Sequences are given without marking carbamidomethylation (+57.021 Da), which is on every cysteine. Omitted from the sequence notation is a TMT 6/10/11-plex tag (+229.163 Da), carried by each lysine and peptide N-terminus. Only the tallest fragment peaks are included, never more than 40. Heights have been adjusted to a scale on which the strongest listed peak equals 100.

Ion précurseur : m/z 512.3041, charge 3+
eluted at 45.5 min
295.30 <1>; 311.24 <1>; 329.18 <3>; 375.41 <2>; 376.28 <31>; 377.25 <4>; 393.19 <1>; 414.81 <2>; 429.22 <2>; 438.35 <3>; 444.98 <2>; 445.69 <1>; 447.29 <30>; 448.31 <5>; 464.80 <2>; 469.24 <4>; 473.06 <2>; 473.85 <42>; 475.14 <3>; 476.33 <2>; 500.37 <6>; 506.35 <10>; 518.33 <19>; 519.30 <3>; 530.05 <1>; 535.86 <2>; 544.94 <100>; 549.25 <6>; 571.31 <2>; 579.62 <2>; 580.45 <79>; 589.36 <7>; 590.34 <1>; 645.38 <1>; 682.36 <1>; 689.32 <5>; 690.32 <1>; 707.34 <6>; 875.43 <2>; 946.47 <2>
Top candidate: YGVGTPAAAAAK
Confidence: very high
PTMs: only the fixed ones | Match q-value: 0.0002 | Order taken from the database: Y1-V3, G4-T5, P6-A7
What each peak is: y1 at 376.28; y1 isotope at 377.25; y7++ at 414.81; b7++ at 438.35; y2 at 447.29; y2 isotope at 448.31; b8++ at 473.85; prec-H2O+++ at 506.35; y3 at 518.33; y3 isotope at 519.30; b10-H2O++ at 535.86; b10++ at 544.94; b3 at 549.25; b11++ at 580.45; y4 at 589.36; y4 isotope at 590.34; b5-H2O at 689.32; b5-H2O isotope at 690.32; b5 at 707.34; b7 at 875.43; b8 at 946.47

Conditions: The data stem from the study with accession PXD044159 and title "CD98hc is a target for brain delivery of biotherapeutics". organism=Homo sapiens. Brain capillaries lysed in DDM buffer, sonicated, reduced/alkylated, TCA-precipitated, LysC/trypsin digested, TMT 10-plex labelled, pooled, high-pH reversed-phase fractionated into 8 fractions; LC-MS2/MS3 on Orbitrap Fusion. Proteins were proteolysed with trypsin. Spectra were acquired by CID fragmentation; the instrument was Orbitrap Fusion. MS2 resolution: low (0.5 m/z tolerance).